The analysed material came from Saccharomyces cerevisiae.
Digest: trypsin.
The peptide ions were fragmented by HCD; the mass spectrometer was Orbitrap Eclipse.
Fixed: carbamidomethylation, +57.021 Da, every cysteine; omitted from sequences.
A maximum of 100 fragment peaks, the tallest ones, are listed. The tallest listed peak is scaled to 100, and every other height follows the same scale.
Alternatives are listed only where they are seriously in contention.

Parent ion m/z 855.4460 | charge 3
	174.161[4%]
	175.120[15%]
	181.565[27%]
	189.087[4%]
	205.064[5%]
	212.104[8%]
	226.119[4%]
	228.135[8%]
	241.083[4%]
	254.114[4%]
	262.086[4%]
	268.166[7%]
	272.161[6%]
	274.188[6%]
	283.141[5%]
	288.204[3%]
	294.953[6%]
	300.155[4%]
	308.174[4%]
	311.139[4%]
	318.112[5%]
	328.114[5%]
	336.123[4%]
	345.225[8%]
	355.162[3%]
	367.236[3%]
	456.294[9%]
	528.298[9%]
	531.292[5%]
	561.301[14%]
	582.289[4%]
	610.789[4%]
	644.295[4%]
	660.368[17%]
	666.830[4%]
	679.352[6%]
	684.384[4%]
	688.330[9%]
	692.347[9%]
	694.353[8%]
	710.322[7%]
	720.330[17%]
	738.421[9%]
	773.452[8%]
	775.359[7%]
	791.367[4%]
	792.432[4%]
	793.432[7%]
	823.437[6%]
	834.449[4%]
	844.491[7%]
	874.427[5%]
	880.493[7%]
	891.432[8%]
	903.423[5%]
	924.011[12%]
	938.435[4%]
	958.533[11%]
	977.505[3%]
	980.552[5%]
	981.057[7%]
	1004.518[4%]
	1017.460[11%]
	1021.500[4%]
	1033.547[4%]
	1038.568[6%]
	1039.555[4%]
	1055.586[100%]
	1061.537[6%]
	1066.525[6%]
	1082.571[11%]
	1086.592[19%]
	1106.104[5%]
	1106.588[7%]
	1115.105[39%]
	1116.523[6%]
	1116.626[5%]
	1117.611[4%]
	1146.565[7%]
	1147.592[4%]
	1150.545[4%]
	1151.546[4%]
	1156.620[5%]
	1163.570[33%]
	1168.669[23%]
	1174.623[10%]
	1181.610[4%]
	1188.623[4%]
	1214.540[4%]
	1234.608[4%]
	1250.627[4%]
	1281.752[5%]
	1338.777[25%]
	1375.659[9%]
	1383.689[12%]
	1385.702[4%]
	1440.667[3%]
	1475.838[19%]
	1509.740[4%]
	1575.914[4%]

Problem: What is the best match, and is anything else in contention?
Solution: STM[+15.9949]GPDLSGQVHGIIPNALVSK[+42.0106]ER (confidence 99%)

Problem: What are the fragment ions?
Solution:
175.12 → y1
561.30 → y4
660.37 → y5
773.45 → y6
844.49 → y7
958.53 → y8
1055.59 → y9
528.30 → y9^2+
1168.67 → y10
1281.75 → y11
1338.78 → y12
1475.84 → y13
738.42 → y13^2+
880.49 → y16^2+
924.01 → y17^2+
980.55 → y18^2+
1086.59 → y20^2+
1115.11 → y21^2+
1188.62 → y22^2+
189.09 → b2
336.12 → b3
1509.74 → b15
1038.57 → y9-NH3
1106.10 → y21-H2O^2+
1106.59 → y21-NH3^2+
1156.62 → y22-CH4SO^2+
318.11 → b3-H2O
205.06 → internal M[+15.9949]G
212.10 → internal PN
228.14 → internal QV
272.16 → internal K[+42.0106]E-CO
283.14 → internal PNA
300.16 → internal K[+42.0106]E
308.17 → internal HGI
981.06 → y18^2+ 13C

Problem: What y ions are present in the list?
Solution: y1, y4, y5, y6, y7, y8, y9, y10, y11, y12, y13, y16, y17, y18, y20, y21 and y22.

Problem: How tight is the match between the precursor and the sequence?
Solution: With a calculated m/z of 855.4428, the error comes to +3.8 ppm.

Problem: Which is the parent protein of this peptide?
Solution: LOG family protein YJL055W (YJL055W, P47044), residues 69 to 92.